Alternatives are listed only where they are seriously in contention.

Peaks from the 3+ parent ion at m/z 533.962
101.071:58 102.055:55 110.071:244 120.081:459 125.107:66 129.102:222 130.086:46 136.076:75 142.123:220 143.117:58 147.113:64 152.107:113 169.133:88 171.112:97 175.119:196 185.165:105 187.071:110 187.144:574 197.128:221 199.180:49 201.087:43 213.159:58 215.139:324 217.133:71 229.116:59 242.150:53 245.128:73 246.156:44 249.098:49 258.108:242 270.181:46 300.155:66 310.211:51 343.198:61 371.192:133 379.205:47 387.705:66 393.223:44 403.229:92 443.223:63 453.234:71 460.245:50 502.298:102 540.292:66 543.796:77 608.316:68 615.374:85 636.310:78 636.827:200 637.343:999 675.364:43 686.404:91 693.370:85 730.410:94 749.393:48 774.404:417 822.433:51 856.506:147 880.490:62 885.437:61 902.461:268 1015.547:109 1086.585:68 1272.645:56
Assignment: LTLGEALQHPFFAR
Estimated confidence: near certain
PTMs: none; Calculated mass: 1598.8569 Da; Intensity explained: 72%; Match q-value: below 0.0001; Order not shown by the fragments: L1-T2
Fragment assignments: 175.119 is y1, 246.156 is y2, 393.223 is y3, 540.292 is y4, 637.343 is y5, 774.404 is y6, 387.705 is y6++, 902.461 is y7, 1015.547 is y8, 1086.585 is y9, 543.796 is y9++, 608.316 is y10++, 1272.645 is y11, 636.827 is y11++, 693.370 is y12++, 215.139 is b2, 885.437 is y7-NH3, 443.223 is y7-NH3++, 197.128 is b2-H2O, 310.211 is b3-H2O, 187.144 is a2, 143.117 is int LG-CO, 171.112 is int LG, 187.071 is int GE, 201.087 is int EA, 217.133 is int PF-CO, 242.150 is int LQ, 245.128 is int PF, 258.108 is int GEA, 300.155 is int LGE, 371.192 is int LGEA, 379.205 is int LQH, 101.071 is imm Q, 102.055 is imm E, 110.071 is imm H, 120.081 is imm F

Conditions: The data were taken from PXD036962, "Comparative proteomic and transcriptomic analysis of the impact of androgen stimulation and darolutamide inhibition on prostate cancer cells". In terms of species, the sample is from Homo sapiens. Experimental condition: strain: VCaP; material: prostate cancer cell line. The proteins underwent trypsin digestion. Instrument: Q Exactive Plus (fragmentation by HCD).